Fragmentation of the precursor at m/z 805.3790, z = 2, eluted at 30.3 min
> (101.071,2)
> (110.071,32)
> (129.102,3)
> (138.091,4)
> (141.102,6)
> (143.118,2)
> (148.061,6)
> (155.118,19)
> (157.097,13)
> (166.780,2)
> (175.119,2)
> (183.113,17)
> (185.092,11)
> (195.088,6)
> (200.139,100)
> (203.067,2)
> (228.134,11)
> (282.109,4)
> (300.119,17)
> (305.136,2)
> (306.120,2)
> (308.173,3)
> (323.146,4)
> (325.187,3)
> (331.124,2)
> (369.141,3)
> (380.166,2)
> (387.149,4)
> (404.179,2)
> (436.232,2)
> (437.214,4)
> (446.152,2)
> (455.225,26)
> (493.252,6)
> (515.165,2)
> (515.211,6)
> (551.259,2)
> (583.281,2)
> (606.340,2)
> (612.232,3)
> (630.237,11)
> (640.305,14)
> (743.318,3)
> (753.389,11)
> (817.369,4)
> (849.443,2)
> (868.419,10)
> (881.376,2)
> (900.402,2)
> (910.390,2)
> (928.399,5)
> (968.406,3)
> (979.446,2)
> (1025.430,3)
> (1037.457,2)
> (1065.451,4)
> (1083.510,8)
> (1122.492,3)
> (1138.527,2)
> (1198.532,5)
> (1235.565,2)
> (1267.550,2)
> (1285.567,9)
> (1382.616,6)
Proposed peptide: NLPSDSQDLGQHGLE
Confidence: very strong
Elemental formula: C66H104N20O27
Calculated monoisotopic mass: 1608.7380 Da
Precursor error: +3.4 ppm
Matched intensity: 75%
Cleavages seen: 10 of 14
Organism: Homo sapiens
Fragment assignments: 101.071 = Q immonium, 110.071 = H immonium, 148.061 = y(1), 157.097 = int PS-CO, 185.092 = int PS, 195.088 = int HG, 200.139 = a(2), 203.067 = int SD, 228.134 = b(2), 282.109 = int PSD-H2O, 300.119 = int PSD, 308.173 = int HGL, 323.146 = int GQH, 325.187 = b(3), 331.124 = int DSQ, 380.166 = int GQHG, 387.149 = int PSDS, 436.232 = int LGQH, 437.214 = y(4)-H2O, 446.152 = int DSQD, 455.225 = y(4), 515.211 = int PSDSQ, 583.281 = y(5), 630.237 = int PSDSQD, 640.305 = y(6), 753.389 = y(7), 868.419 = y(8), 979.446 = y(9)-NH3, 1083.510 = y(10), 1198.532 = y(11), 1267.550 = y(12)-H2O, 1285.567 = y(12), 1382.616 = y(13)

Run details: Origin (species): Homo sapiens. Sample conditions: clinical group: histologically normal; time: adult; material: platelets; extract: basic reversed-phase peptide fractionation; method: basic reversed-phase fractionation, LTQ Orbitrap Velos; fraction: 25. Peptides were fragmented with HCD.